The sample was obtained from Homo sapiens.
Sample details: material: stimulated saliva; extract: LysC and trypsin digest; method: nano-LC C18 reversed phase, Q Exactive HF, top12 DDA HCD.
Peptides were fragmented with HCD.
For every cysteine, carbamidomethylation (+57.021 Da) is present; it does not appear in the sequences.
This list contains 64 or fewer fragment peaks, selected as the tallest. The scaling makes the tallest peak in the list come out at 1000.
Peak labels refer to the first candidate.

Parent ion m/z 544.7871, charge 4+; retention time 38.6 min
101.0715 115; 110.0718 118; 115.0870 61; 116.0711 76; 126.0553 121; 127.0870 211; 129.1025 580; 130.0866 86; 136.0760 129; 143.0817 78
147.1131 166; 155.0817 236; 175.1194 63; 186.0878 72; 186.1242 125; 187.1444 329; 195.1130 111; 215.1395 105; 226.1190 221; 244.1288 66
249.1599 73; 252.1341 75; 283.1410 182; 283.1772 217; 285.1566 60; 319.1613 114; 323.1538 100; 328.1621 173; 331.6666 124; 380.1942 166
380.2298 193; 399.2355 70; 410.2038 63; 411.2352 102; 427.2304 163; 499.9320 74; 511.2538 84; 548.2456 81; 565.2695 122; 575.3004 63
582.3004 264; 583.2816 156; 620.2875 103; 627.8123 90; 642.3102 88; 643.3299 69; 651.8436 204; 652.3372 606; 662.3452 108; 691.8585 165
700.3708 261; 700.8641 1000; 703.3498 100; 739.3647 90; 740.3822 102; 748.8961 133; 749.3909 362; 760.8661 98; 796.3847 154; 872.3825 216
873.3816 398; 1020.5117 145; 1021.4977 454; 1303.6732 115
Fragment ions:
147.1131,y1
319.1613,y3
642.3102,y6
739.3647,y7
796.3847,y8
1021.4977,y10
511.2538,y10++
575.3004,y11++
1303.6732,y13
652.3372,y13++
700.8641,y14++
749.3909,y15++
499.9320,y15+++
582.3004,b6
129.1025,y1-H2O
130.0866,y1-NH3
244.1288,y2-H2O
643.3299,y13-H2O++
691.8585,y14-H2O++
740.3822,y15-H2O++
283.1410,b3-NH3
380.1942,b4-NH3
565.2695,b6-NH3
331.6666,b7-NH3++
127.0870,int(GP-CO)
155.0817,int(GP)
186.0878,int(QG)
186.1242,int(GK)
195.1130,int(PP)
226.1190,int(PQ)
252.1341,int(GPP)
283.1772,int(PGK)
380.2298,int(PPGK)
411.2352,int(KPQG)
101.0715,Imm-Q
Peptide call: GNKPQGPPPPGKPQGPPPQ[Deamidated]GDK - 0.99
Modifications: deamidation on Q19; Formula: C96H150N28O30; Calculated mass: 2175.1073 Da; Intensity explained: 64%; Bond coverage: 11 of 21; Neutral mass: 2175.119 Da; Order not fixed by the main ion series: G1-G6, P10-G11, P13-Q14, P17-Q19, G20-D21